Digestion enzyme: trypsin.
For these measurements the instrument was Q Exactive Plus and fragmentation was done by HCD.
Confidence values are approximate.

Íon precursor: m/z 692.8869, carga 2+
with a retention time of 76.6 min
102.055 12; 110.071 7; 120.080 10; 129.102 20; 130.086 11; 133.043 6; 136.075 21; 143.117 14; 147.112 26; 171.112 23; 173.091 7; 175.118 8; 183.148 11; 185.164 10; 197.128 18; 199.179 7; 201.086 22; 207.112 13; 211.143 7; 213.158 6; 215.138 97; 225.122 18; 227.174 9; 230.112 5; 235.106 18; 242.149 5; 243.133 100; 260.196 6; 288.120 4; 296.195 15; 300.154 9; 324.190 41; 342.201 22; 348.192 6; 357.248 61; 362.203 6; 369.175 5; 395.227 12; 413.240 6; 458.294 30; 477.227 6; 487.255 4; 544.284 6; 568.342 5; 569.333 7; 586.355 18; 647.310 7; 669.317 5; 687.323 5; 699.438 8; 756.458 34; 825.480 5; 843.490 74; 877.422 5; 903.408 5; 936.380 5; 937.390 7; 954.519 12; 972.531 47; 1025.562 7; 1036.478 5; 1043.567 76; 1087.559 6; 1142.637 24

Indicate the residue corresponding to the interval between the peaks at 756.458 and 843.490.
It works out to 87.032, which fits serine (S) (residue mass 87.032).

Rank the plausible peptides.
- Q(deam)LVAESGIQTPIK - 0.99

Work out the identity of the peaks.
a1 102.055, y1-18 129.102, y1-17 130.086, VA-28 internal 143.117, y1 147.112, VA internal 171.112, AE-28 internal 173.091, PI-28 internal 183.148, LV-28 internal 185.164, AE internal 201.086, PI internal 211.143, LV internal 213.158, a2 215.138, b2-18 225.122, QT internal 230.112, IQ internal 242.149, b2 243.133, y2 260.196, AES internal 288.120, VAE internal 300.154, b3-18 324.190, b3 342.201, y3 357.248, b4-18 395.227, b4 413.240, y4 458.294, y5-18 568.342, y5 586.355, y6 699.438, y7 756.458, y8-18 825.480, y8 843.490, y9-18 954.519, y9 972.531, y10-18 1025.562, y10 1043.567, y11 1142.637

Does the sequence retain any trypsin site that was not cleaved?
No site was missed.

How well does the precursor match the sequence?
Computed m/z 692.8877, giving -1.2 ppm error.

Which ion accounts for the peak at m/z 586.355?
Identity of m/z 586.355: y5 - the last 5 residues (QTPIK), charge 1+.

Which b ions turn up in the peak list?
b2, b3 and b4.